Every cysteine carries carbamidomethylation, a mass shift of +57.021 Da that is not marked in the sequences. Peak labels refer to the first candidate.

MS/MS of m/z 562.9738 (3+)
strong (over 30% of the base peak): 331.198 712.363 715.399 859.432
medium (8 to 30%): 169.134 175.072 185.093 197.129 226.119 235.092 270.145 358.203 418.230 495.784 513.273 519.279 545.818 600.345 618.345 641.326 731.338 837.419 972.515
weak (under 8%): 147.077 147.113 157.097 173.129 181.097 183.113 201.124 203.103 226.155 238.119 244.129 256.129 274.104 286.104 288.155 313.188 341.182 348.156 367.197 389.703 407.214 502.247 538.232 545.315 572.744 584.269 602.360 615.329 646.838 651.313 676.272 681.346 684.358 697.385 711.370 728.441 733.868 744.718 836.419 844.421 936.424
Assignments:
| m/z | ion |
|---|---|
| 147.113 | y1 |
| 157.097 | y3-H2O++ |
| 169.134 | int. PV-CO |
| 173.129 | int. VT-CO |
| 183.113 | int. VT-H2O |
| 185.093 | int. SP |
| 197.129 | int. PV |
| 201.124 | int. VT |
| 226.155 | b2 |
| 238.119 | int. PGT-H2O |
| 256.129 | int. PGT |
| 270.145 | int. VTS-H2O |
| 288.155 | int. VTS |
| 313.188 | y3-H2O |
| 331.198 | y3 |
| 358.203 | y7++ |
| 367.197 | b4-NH3 |
| 418.230 | y4 |
| 502.247 | y5-NH3 |
| 513.273 | b5 |
| 519.279 | y5 |
| 584.269 | int. PGTEQA |
| 618.345 | y6 |
| 641.326 | b6 |
| 697.385 | y7-H2O |
| 712.363 | b7 |
| 715.399 | y7 |
| 859.432 | b8 |
| 972.515 | b9 |
Matches:
1. KPGTEQAFLPVTSPSK: secure
Modified residues: none; Chemical formula: C76H123N19O24; Calculated mass: 1685.8988 Da; Matched intensity: 69%; Bond coverage: 11 of 15; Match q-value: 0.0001; Protein match: CD83 antigen (Cd83, O88324); Taxon: Mus musculus; Measured neutral mass: 1685.900 Da; Residues the ladder does not order: K1-P2, G3-E5, P14-S15

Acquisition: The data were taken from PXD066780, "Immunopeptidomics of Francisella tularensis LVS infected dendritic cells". Was there a digestion step? No, the peptides were measured without protease treatment. Which instrument? Q Exactive.